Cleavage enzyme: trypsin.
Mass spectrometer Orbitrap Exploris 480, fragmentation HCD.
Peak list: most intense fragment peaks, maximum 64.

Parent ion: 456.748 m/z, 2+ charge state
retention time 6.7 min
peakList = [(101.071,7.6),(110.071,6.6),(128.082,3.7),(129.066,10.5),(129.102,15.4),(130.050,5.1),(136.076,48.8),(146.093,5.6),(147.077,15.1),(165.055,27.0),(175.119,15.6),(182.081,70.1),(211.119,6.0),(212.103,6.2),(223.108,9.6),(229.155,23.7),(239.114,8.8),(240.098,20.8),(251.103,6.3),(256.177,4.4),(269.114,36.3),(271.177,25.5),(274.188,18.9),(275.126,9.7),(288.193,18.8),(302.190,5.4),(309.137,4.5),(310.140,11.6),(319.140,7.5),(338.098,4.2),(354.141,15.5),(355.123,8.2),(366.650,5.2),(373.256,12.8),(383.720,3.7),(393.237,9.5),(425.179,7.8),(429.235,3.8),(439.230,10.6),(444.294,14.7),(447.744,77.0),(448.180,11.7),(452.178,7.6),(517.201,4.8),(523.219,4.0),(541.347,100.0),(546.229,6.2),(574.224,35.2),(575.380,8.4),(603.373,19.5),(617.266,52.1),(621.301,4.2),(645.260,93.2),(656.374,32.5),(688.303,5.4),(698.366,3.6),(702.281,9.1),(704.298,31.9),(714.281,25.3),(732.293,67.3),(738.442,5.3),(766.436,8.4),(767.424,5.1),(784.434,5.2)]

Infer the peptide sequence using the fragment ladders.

Taking the precursor at m/z 456.748 with its charge of 2+, we get a neutral mass of 911.481 Da.

y-ion ladder, read starting at the C-terminus, from H2O plus a proton (19.018):
y1 175.119: +156.101 = R
y2 274.188: +99.069 = V
y3 373.256: +99.068 = V
y4 444.294: +71.038 = A
y5 541.347: +97.053 = P
y6 656.374: +115.027 = D
y7 784.434: +128.060 = Q
Step from the last y ion to MH+: 128.05 = Q

Peptide match QQDPAVVR; calc. mass 911.482 Da.

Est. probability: 0.99
Assigned peaks:
- a1, 101.071
- y1, 175.119
- b2-H2O, 239.114
- b2-NH3, 240.098
- y2-H2O, 256.177
- y5^2, 271.177
- y2, 274.188
- b3-H2O, 354.141
- b3-NH3, 355.123
- y3, 373.256
- y4, 444.294
- parent-H2O^2, 447.744
- b4-NH3, 452.178
- b5-NH3, 523.219
- y5, 541.347
- b6-H2O, 621.301
- y6, 656.374
- y7, 784.434